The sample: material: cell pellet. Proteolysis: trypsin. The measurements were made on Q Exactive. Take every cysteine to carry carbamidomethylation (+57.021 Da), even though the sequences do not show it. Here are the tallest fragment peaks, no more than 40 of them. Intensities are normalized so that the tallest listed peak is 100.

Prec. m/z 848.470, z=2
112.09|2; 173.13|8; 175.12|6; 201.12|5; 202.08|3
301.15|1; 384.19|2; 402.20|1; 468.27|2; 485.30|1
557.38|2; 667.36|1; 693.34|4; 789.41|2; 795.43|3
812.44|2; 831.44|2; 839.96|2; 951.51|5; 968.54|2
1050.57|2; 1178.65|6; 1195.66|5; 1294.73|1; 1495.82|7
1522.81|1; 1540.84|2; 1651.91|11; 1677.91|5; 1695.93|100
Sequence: TVSNVGAVGVQAGAPGRR - fairly confident, 90%
Modified residues: none | Calculated monoisotopic mass: 1694.9176 Da | Share of listed intensity explained: 84% | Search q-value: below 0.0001
Marked peaks: 112.09 is immonium R-NH3, 173.13 is a2, 175.12 is y1, 201.12 is b2, 301.15 is internal-VSN, 384.19 is b4-H2O, 402.20 is b4, 468.27 is y4-NH3, 485.30 is y4, 667.36 is y7-NH3, 795.43 is y8-NH3, 812.44 is y8, 839.96 is parent-NH3++, 951.51 is y10-NH3, 968.54 is y10, 1050.57 is y11-NH3, 1178.65 is y13-NH3, 1195.66 is y13, 1294.73 is y14, 1495.82 is y16, 1695.93 is parent